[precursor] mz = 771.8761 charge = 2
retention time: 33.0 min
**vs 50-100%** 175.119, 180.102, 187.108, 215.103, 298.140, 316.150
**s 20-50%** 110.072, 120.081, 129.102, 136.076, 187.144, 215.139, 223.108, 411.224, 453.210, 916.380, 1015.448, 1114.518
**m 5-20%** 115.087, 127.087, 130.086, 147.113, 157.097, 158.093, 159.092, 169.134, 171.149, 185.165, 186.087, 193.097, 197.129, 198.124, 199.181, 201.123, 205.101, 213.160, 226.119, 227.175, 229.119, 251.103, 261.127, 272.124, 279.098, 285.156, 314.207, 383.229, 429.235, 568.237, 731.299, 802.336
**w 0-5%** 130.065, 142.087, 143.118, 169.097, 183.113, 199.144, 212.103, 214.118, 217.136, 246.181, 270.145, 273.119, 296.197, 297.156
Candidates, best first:
- DVTIVVNAYDYDR | 0.99
Modifications: none
Mass error: +0.9 ppm
Source protein: Bifunctional purine biosynthesis protein PurH (purH, A0AAW4ASF8)
Organism: Vibrio anguillarum
Matched peaks: [(136.076, "imm(Y)"), (158.093, "y1-17"), (171.149, "internal VV-28"), (175.119, "y1"), (183.113, "internal VT-18"), (185.165, "internal IV-28"), (186.087, "internal NA"), (187.108, "a2"), (187.144, "internal TI-28"), (197.129, "internal TI-18"), (199.144, "internal VV"), (201.123, "internal VT"), (213.160, "internal IV"), (214.118, "internal VN"), (215.103, "b2"), (215.139, "internal TI"), (251.103, "internal YD-28"), (273.119, "y2-17"), (279.098, "internal YD"), (285.156, "internal VNA"), (296.197, "internal VTI-18"), (298.140, "b3-18"), (314.207, "internal VTI"), (316.150, "b3"), (411.224, "b4-18"), (429.235, "b4"), (453.210, "y3"), (568.237, "y4"), (731.299, "y5"), (802.336, "y6"), (916.380, "y7"), (1015.448, "y8"), (1114.518, "y9")]

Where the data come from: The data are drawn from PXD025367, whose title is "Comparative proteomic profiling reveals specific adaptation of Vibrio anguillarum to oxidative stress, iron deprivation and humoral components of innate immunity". The biological source of the sample is Vibrio anguillarum. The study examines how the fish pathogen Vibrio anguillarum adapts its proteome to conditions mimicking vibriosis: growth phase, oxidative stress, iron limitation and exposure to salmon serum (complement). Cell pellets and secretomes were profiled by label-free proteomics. Digestion of the proteins employed trypsin. Spectra were acquired by HCD fragmentation; the instrument was Q Exactive.